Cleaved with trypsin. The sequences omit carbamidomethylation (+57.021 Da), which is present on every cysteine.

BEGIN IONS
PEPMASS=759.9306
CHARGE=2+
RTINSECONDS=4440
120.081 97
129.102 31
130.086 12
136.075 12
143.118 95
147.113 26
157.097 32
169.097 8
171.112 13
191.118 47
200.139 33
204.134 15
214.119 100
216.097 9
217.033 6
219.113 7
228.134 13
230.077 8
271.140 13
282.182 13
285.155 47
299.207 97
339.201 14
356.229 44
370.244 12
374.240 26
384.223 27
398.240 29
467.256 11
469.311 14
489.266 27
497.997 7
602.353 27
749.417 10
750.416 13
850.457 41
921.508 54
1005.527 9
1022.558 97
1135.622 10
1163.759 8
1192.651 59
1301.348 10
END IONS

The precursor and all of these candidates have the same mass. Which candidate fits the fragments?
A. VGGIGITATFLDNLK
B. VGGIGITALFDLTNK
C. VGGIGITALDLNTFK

VGGIGITATFLDNLK, listed as A. Matched ions (b and y): 13 for A, 9 for B and 9 for C.

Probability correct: 99%
Fragment matches:
147.11,y(1)
374.24,y(3)
489.27,y(4)
602.35,y(5)
749.42,y(6)
850.46,y(7)
921.51,y(8)
1022.56,y(9)
1135.62,y(10)
1192.65,y(11)
157.10,b(2)
214.12,b(3)
384.22,b(5)
130.09,y(1)-17
356.23,y(3)-18
1005.53,y(9)-17
129.10,a(2)
143.12,int. GI-28
171.11,int. GI
200.14,int. NL-28
228.13,int. NL
230.08,int. DN
285.16,int. GGIG
120.08,immonium F